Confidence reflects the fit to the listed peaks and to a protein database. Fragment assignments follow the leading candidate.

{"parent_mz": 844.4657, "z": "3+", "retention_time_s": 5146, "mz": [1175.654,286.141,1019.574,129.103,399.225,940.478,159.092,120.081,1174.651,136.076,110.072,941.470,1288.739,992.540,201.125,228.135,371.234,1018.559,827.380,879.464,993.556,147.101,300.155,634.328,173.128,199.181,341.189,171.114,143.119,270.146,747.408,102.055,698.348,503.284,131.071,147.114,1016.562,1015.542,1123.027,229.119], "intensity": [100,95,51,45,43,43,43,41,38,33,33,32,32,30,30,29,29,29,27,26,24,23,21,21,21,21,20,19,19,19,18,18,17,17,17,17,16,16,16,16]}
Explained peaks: [(147.114, "y(1)"), (503.284, "y(4)"), (879.464, "y(7)"), (992.540, "y(8)"), (228.135, "b(2)"), (129.103, "y(1)-H2O"), (747.408, "y(6)-H2O"), (1174.651, "y(10)-H2O"), (1175.654, "y(10)-NH3"), (300.155, "int. AVE"), (102.055, "immonium E"), (136.076, "immonium Y")]
Putative peptide: LNATLAITAVENGATVLNYVEVQK (confidence 0.60) / anything else (confidence 0.40)
Measured neutral mass: 2530.375 Da

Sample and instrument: Species sampled: Saccharomyces cerevisiae. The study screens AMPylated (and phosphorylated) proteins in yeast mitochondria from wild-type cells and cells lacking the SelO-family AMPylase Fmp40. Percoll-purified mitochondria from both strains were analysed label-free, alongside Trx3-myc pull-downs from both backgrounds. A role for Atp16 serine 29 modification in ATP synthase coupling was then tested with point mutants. Protein cleavage by trypsin. Ions fragmented via HCD.